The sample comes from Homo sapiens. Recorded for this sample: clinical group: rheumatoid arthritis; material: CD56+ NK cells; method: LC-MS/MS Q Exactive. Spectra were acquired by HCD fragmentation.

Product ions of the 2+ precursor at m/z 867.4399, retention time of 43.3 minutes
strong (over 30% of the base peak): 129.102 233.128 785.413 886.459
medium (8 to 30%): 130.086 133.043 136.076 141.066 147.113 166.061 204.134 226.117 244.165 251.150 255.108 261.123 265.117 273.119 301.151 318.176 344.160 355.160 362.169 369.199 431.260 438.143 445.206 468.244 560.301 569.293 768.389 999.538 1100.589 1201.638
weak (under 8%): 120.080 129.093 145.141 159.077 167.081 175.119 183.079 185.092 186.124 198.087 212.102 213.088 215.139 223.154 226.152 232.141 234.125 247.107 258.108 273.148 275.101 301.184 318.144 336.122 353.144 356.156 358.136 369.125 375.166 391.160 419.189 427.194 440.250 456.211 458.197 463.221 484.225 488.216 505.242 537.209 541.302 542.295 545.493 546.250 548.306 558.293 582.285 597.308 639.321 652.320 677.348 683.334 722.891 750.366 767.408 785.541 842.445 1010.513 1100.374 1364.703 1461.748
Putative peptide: GTNPYTTITPQEINGK - almost certain, 99%
Mods: none; Elemental formula: C75H120N20O27; Monoisotopic mass: 1732.8632 Da; Precursor mass error: +1.2 ppm; From protein: Alpha-actinin-1 (ACTN1, P12814); Protein's organism: Homo sapiens; Observed mass: 1732.865 Da; Residues whose order the peaks leave open: G1-T2, P10-Q11
Fragment ions: y_1-18 (129.102), y_1-17 (130.086), Imm-Y (136.076), b_2-18 (141.066), y_1 (147.113), b_2 (159.077), y_2-18 (186.124), y_2 (204.134), int. NP (212.102), int. TI (215.139), int. PQ (226.117), int. PY-28 (233.128), int. YT-18 (247.107), b_3-18 (255.108), int. QE (258.108), int. PY (261.123), int. YT (265.117), b_3 (273.119), y_3-17 (301.151), y_3 (318.176), int. PYT-18 (344.160), b_4-17 (353.144), int. PQE (355.160), int. PYT (362.169), int. NPY (375.166), y_4 (431.260), int. ITPQ (440.250), int. TPQE (456.211), int. PQEI (468.244), y_5-18 (542.295), y_5 (560.301), int. PQEIN (582.285), int. PYTTIT (677.348), y_7-18 (767.408), y_7-17 (768.389), y_7 (785.413), y_8 (886.459), y_9 (999.538), y_10 (1100.589), y_11 (1201.638), y_12 (1364.703), y_13 (1461.748)